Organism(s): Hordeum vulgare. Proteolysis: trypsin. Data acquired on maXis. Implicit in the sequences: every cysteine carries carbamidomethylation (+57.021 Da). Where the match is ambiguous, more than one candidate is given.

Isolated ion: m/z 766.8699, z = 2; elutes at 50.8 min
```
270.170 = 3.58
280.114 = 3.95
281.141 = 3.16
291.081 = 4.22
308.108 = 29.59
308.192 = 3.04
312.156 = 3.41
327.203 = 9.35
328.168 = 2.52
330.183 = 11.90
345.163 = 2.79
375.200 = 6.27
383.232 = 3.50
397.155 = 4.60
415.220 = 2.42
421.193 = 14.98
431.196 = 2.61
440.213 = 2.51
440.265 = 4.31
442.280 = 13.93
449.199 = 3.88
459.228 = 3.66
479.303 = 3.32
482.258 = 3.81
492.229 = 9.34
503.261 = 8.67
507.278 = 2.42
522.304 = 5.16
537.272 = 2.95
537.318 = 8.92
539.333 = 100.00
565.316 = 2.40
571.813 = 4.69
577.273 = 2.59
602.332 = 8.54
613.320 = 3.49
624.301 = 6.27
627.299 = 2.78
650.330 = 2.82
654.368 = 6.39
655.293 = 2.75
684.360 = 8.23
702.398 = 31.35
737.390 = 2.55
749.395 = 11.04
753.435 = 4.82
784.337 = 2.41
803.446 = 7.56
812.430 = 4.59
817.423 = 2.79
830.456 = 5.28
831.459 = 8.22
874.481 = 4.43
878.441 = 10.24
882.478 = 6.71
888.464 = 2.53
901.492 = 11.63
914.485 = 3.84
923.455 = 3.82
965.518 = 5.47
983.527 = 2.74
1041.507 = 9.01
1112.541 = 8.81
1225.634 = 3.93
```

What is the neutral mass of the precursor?
In daltons, 1531.725, from (m/z − 1.00728) × 2.

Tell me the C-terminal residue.
R, that is, arginine.

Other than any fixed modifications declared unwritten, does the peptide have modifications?
No, nothing to report.

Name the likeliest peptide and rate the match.
FCIAYEFVQAER [very high]

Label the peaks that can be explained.
b2 = 308.108; b3 = 421.193; y6 = 749.395; y7 = 878.441; b4 = 492.229; y8 = 1041.507; y9 = 1112.541; y4 = 503.261; y5 = 602.332; y3 = 375.200; a2 = 280.114; y10 = 1225.634; y10++ = 613.320; internal CIA = 345.163; a5 = 627.299; b5 = 655.293; b6 = 784.337

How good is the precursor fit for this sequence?
Calculated m/z 766.8638 implies an error of +8.0 ppm.